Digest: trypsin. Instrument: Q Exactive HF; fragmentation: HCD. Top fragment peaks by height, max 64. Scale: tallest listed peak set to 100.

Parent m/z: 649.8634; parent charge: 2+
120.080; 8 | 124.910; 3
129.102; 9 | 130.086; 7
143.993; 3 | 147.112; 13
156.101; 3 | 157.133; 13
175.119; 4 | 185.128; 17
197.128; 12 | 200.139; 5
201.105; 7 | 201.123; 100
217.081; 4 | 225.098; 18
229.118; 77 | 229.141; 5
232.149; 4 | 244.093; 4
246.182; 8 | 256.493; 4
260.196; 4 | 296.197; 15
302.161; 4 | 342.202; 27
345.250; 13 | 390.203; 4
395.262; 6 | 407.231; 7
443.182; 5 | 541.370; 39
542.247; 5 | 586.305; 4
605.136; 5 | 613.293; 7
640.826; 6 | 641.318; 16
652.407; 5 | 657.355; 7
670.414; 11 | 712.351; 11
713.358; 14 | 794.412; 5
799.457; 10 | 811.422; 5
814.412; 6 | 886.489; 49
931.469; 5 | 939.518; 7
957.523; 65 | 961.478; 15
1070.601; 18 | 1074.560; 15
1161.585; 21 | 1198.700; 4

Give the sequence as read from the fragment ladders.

From precursor m/z 649.8634 and charge 2+, the neutral mass comes to 1297.712 Da.

The y-ion series, read from the C-terminus, with a start of 19.018 (water plus a proton):
y1 147.112: +128.094 = K
y2 246.182: +99.070 = V
y3 345.250: +99.068 = V
y5 541.370: +196.120 = maybe P + V; order not shown
y6 670.414: +129.044 = E
y7 799.457: +129.043 = E
y8 886.489: +87.032 = S
y9 957.523: +71.034 = A
y10 1070.601: +113.078 = L/I
The whole peptide (MH+) lies 228.12 above the last y ion, matching maybe D + L/I, or E + V; order not shown

b ladder, read from the N-terminal end, beginning with a proton (1.007):
b2 229.118: +228.111 = maybe D + L/I, or E + V, or M + P; order not shown
b3 342.202: +113.084 = L/I

Combined: [gap 228.111]LASEE[gap 196.120]VVK. These steps give only the mass of each gap. L is written for L/I.

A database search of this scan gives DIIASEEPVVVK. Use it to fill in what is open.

228.111: DI, 228.111 by calculation
196.120: PV, 196.121 by calculation
Calculated mass 1297.713 Da; observed 1297.712 Da.

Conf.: very high, 99%
Assignments: y1-H2O = 129.102, y1-NH3 = 130.086, y1 = 147.112, int(IA-CO) = 157.133, int(IA) = 185.128, int(PV) = 197.128, a2 = 201.123, int(SE) = 217.081, b2 = 229.118, y2 = 246.182, int(PVV) = 296.197, b3 = 342.202, y3 = 345.250, int(PVVV) = 395.262, y5 = 541.370, y6-H2O = 652.407, y6 = 670.414, y7 = 799.457, y8 = 886.489, y9-H2O = 939.518, y9 = 957.523, y10 = 1070.601